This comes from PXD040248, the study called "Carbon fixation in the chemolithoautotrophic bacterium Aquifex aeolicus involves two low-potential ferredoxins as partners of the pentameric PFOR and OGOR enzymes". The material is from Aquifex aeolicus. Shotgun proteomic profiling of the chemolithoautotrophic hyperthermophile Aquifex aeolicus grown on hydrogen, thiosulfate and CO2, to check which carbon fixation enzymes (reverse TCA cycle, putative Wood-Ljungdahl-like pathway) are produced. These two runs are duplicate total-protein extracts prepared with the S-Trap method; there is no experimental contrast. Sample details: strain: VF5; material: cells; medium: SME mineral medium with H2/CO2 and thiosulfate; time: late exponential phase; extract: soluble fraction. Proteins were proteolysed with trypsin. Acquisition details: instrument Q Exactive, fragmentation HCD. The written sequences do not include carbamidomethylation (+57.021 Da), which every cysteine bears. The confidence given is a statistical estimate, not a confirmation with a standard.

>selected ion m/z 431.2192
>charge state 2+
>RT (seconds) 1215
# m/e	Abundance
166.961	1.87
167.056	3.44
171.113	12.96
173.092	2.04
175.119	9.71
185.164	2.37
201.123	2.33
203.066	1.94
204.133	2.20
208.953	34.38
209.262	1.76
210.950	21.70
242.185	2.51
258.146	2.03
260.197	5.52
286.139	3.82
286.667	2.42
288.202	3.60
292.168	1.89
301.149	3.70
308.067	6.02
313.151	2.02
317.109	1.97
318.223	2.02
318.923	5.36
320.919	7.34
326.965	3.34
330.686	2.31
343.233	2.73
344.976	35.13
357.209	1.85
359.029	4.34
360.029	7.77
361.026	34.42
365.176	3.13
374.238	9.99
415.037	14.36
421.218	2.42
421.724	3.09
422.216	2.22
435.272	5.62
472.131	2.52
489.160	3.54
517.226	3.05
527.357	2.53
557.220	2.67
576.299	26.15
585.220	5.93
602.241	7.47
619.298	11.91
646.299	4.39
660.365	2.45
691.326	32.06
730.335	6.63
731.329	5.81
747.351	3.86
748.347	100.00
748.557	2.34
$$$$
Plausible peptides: {"LGDSDNLK": "very high"}
Chemical formula: C35H60N10O15; Mass error: -0.1 ppm; Explained intensity: 44%; Protein match: Periplasmic serine protease (htrA, O67436); Location: 148-155; Species: Aquifex aeolicus; Order not shown by the fragments: S4-D5, L7-K8
Assigned peaks: b2 (171.113), DS internal (203.066), y2-H2O (242.185), a3 (258.146), y2 (260.197), b3 (286.139), SDN internal (317.109), y3 (374.238), prec-H2O 2+ (422.216), y5 (576.299), b6-NH3 (585.220), b6 (602.241), y6 (691.326), y7-H2O (730.335), y7 (748.347)